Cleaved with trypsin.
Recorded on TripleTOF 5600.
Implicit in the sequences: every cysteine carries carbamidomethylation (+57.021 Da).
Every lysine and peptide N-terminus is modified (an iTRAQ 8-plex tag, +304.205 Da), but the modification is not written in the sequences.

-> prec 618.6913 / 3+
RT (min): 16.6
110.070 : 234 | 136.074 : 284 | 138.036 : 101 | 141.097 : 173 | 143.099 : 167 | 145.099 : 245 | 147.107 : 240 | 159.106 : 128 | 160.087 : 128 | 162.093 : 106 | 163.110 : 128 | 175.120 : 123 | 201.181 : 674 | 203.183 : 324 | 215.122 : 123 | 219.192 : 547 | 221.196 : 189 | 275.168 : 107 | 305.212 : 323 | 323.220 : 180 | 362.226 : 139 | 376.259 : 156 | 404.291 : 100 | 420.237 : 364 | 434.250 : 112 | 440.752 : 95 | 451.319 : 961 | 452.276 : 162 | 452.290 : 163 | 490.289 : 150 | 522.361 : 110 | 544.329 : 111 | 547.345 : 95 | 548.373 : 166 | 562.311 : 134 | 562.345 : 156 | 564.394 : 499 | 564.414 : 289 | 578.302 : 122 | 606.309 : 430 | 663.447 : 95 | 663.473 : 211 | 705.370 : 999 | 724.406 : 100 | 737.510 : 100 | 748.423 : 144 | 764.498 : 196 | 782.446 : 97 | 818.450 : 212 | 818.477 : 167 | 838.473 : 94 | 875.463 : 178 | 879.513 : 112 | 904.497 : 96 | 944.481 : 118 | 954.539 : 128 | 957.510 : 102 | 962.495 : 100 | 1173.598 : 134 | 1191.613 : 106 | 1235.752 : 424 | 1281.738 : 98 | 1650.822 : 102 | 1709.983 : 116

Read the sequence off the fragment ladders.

With m/z 618.6913 and charge 3+, the precursor has a neutral mass of 1853.052 Da.

Starting from water plus a proton (19.018), the y series reads from the C-terminus:
y1 451.319: +432.301 = K(+304.21)
y2 564.394: +113.075 = L/I
y3 663.473: +99.079 = V
Interval from the last y ion to the full peptide (MH+): 1190.59 = an unresolved gap

The b series goes from the N-terminus, and its starting value is a proton (1.007):
b1 420.237: +419.230 = a mass that would fit D, after taking off the terminal +304.21
b? 606.309: +186.072 = a gap that fits W, or A + D, or E + G (order open)
b? 705.370: +99.061 = V
b? 818.450: +113.080 = L/I
b? 875.463: +57.013 = G
b? 962.495: +87.032 = S
b? 1191.613: +229.118 = a gap that fits Q + T (order open)
Remainder from the last b ion to MH+ minus water: 644.44 = an unresolved gap

Result: <419.230><186.072>VLGS<229.118>VLK, incomplete where a mass is shown. Leu and Ile weigh the same, so both are written L.

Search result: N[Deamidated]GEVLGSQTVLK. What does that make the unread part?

The gap of 419.230 is [iTRAQ8plex]-N[Deamidated], calculated 419.232.
The gap of 186.072 is GE, calculated 186.064.
The gap of 229.118 is QT, calculated 229.106.
The whole peptide comes to 1853.072 Da, against 1853.052 measured.

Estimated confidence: confident, 99%
Fragment ions:
m/z 305.212: whole tag
m/z 420.237: b1
m/z 451.319: y1
m/z 564.394: y2
m/z 578.302: a3
m/z 606.309: b3
m/z 663.473: y3
m/z 705.370: b4
m/z 818.450: b5
m/z 875.463: b6
m/z 944.481: b7-H2O
m/z 962.495: b7
m/z 1173.598: b9-H2O
m/z 1191.613: b9